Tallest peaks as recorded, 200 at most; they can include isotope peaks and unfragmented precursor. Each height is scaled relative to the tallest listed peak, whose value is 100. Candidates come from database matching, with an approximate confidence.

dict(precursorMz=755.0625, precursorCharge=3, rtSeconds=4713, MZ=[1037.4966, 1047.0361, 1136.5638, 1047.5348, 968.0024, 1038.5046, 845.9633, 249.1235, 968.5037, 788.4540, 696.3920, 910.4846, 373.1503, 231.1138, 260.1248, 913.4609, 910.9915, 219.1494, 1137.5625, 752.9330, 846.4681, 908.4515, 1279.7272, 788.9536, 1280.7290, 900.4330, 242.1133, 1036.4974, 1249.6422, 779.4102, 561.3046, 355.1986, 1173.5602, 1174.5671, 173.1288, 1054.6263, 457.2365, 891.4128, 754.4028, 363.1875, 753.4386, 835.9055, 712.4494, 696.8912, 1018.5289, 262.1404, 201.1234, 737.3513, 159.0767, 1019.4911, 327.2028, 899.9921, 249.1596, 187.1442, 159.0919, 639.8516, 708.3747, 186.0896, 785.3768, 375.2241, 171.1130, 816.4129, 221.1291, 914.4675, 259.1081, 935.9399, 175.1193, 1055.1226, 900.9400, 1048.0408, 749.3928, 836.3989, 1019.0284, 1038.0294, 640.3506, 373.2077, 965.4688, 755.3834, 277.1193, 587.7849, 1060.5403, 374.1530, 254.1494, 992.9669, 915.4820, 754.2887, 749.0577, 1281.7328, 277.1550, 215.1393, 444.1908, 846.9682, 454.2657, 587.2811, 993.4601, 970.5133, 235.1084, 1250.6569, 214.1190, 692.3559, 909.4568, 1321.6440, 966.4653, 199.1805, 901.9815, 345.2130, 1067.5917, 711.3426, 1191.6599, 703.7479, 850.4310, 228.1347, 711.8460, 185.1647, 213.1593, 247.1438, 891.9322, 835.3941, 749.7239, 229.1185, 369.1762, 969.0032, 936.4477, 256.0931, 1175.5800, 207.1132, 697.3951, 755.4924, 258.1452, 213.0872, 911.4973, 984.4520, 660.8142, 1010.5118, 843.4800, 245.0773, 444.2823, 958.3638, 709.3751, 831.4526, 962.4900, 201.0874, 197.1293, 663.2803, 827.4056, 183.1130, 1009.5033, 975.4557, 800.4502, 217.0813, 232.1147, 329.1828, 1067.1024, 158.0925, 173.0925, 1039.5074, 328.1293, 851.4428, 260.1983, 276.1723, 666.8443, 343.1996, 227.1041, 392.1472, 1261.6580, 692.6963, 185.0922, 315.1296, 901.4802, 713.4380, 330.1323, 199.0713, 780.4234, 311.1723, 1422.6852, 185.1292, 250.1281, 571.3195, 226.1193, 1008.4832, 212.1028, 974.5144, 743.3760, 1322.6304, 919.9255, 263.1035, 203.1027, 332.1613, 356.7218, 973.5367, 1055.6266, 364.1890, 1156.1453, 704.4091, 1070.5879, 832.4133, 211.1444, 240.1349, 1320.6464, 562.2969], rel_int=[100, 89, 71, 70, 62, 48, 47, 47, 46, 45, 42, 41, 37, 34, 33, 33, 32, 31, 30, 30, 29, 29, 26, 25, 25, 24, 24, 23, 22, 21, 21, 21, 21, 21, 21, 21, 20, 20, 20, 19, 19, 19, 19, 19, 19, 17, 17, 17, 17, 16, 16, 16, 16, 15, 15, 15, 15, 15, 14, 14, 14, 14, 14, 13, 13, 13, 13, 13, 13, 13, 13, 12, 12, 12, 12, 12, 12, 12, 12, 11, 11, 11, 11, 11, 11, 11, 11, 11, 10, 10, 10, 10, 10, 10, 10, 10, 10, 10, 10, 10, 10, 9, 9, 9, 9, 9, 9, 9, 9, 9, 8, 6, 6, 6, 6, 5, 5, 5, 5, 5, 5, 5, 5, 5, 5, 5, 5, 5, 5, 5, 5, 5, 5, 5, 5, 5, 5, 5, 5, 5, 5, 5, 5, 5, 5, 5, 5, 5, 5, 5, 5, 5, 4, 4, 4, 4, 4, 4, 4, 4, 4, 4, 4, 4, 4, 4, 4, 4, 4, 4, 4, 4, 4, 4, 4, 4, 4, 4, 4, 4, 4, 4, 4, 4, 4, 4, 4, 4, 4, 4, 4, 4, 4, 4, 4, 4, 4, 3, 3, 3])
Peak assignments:
| m/z | ion |
|---|---|
| 175.1193 | y1 |
| 373.2077 | y6++ |
| 1191.6599 | y10 |
| 639.8516 | y11++ |
| 696.3920 | y12++ |
| 752.9330 | y13++ |
| 788.4540 | y14++ |
| 845.9633 | y15++ |
| 910.4846 | y16++ |
| 968.0024 | y17++ |
| 1018.5289 | y18++ |
| 1047.0361 | y19++ |
| 171.1130 | b2 |
| 228.1347 | b3 |
| 329.1828 | b4 |
| 158.0925 | y1-NH3 |
| 962.4900 | y8-NH3 |
| 1261.6580 | y11-NH3 |
| 901.4802 | y16-H2O++ |
| 901.9815 | y16-NH3++ |
| 1038.0294 | y19-H2O++ |
| 311.1723 | b4-H2O |
| 749.0577 | precursor-H2O+++ |
| 640.3506 | y11++ M+1 |
| 696.8912 | y12++ M+1 |
| 697.3951 | y12++ M+2 |
| 749.3928 | precursor-H2O+++ M+1 |
| 749.7239 | precursor-H2O+++ M+2 |
| 753.4386 | y13++ M+1 |
| 788.9536 | y14++ M+1 |
| 846.4681 | y15++ M+1 |
| 846.9682 | y15++ M+2 |
| 910.9915 | y16++ M+1 |
| 911.4973 | y16++ M+2 |
| 968.5037 | y17++ M+1 |
| 969.0032 | y17++ M+2 |
| 1019.0284 | y18++ M+1 |
| 1047.5348 | y19++ M+1 |
| 1048.0408 | y19++ M+2 |
Peptide call: GLGTDEDAIISVLAYRNTAQR
How sure: confident
Modified residues: none; Error: +2.3 ppm; Explained intensity: 30%; Protein match: Annexin A4 (ANXA4, P09525); Protein positions: 29-49; Species: Homo sapiens; Measured neutral mass: 2262.166 Da; Stretches of unproven order: G1-L2, V12-Y15, R16-Q20

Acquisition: The material is from Homo sapiens. Enzyme used for proteolysis: trypsin. Fragmentation type: HCD.